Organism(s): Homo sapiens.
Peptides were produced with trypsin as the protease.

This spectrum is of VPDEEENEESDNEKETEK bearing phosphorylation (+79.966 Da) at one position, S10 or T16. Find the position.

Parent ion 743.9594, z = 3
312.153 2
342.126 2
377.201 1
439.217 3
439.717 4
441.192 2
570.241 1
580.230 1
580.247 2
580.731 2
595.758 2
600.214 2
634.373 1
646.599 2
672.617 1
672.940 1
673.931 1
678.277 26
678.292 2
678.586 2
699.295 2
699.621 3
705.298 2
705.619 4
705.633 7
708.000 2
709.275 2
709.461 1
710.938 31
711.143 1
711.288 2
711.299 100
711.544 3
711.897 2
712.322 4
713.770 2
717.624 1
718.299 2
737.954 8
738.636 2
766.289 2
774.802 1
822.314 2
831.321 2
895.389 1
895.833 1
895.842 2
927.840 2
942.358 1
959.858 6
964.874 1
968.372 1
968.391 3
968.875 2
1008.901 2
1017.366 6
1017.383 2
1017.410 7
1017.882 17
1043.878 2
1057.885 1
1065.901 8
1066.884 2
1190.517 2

The modification lies on S10, hence VPDEEENEES[Phospho]DNEKETEK. On the basis of y3 at 377.201 and y7²⁺ at 439.217, the site that fits is S10, not T16.

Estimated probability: 95%
Explained peaks: 377.201 y3 | 439.217 y7²⁺ | 580.230 y9²⁺ | 709.275 y11²⁺ | 766.289 y12²⁺ | 959.858 y15²⁺ | 1017.366 y16²⁺ | 678.586 y16³⁺ | 1065.901 y17²⁺ | 710.938 y17³⁺ | 312.153 b3 | 441.192 b4 | 570.241 b5 | 699.295 b6 | 942.358 b8 | 1190.517 y10-H3PO4 | 595.758 y10-H3PO4²⁺ | 822.314 y13-NH3²⁺ | 968.391 y16-H3PO4²⁺ | 711.299 parent-H3PO4³⁺ | 737.954 parent-H2O³⁺ | 600.214 int. PDEEE | 439.717 y7²⁺ iso1